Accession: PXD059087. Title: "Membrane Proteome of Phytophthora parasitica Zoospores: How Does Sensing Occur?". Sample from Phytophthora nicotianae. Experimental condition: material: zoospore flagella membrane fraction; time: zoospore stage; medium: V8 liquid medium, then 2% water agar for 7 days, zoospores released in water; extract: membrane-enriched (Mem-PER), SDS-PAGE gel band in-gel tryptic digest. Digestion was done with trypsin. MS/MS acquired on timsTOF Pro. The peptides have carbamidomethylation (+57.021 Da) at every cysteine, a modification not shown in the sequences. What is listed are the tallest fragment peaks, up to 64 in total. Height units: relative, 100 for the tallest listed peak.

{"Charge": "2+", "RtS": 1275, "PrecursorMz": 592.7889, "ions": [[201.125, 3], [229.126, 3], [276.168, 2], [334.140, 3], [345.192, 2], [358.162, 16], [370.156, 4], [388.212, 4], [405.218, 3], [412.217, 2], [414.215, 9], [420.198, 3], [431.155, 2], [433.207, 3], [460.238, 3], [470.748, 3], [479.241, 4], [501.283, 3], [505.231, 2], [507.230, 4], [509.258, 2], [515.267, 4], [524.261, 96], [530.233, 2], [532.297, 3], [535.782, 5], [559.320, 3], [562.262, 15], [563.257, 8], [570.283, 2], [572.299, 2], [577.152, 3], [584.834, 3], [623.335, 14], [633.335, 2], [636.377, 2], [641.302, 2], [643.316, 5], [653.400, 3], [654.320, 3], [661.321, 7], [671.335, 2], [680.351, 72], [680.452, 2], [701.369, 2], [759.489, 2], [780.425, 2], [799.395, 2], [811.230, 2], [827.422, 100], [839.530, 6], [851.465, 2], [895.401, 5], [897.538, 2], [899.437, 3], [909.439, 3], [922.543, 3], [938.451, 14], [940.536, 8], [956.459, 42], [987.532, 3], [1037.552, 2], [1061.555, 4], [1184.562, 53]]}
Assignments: 524.261 = y4 | 623.335 = y5 | 680.351 = y6 | 827.422 = y7 | 414.215 = y7^2 | 956.459 = y8 | 358.162 = b3 | 505.231 = b4 | 562.262 = b5 | 661.321 = b6 | 507.230 = y4-NH3 | 938.451 = y8-H2O | 643.316 = b6-H2O | 201.125 = a2 | 334.140 = int(EFG) | 433.207 = int(EFGV)
Putative IDs:
* DLEFGVPHDR (high)
Molecular formula: C52H77N15O17
Mass error: +0.9 ppm
Matched intensity: 67%
Bonds covered: 5 of 9
Measured neutral mass: 1183.563 Da
Stretches of unproven order: D1-L2, P7-R10